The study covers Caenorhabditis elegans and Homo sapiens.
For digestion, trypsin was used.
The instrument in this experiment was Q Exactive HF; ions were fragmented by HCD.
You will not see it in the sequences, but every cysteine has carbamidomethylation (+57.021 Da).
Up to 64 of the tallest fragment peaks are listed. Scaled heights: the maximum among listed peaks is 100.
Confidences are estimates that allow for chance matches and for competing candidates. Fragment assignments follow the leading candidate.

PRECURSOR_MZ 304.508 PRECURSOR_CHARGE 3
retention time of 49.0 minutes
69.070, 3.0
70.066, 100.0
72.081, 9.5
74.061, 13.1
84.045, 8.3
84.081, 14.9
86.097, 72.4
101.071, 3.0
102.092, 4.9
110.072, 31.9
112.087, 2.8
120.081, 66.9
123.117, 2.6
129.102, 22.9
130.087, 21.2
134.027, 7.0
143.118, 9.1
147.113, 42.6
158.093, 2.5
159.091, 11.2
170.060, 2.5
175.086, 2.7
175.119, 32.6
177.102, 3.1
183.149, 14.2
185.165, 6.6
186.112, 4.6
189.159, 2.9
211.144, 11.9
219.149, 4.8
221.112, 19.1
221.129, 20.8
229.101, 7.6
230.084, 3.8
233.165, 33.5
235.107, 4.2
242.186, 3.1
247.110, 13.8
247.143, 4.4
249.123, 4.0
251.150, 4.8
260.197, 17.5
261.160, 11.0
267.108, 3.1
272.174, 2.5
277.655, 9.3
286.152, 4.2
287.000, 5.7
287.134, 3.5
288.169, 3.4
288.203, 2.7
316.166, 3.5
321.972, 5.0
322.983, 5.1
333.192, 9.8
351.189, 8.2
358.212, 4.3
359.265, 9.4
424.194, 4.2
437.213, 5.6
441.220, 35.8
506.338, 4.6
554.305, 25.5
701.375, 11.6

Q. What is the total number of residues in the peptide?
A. Length: 7 residues.

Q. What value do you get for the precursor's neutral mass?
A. Multiplying (m/z − 1.00728) by 3 gives a neutral mass of 910.502 Da.

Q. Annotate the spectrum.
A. 175.119 y(1) +R | 441.220 y(3) +HE | 221.112 y(3)++ | 554.305 y(4) +I | 277.655 y(4)++ | 701.375 y(5) +F | 351.189 y(5)++ | 211.144 b(2) +PL | 358.212 b(3) +F | 158.093 y(1)-NH3 | 286.152 y(2)-H2O | 287.134 y(2)-NH3 | 424.194 y(3)-NH3 | 183.149 a(2) | 233.165 LF-CO internal | 251.150 IH internal | 261.160 LF internal | 267.108 HE internal | 70.066 P immonium | 84.045 E-H2O immonium | 86.097 L/I immonium | 110.072 H immonium | 112.087 R-NH3 immonium | 120.081 F immonium

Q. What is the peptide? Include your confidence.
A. PLFIHER (confidence 0.90)

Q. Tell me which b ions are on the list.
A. b2 and b3.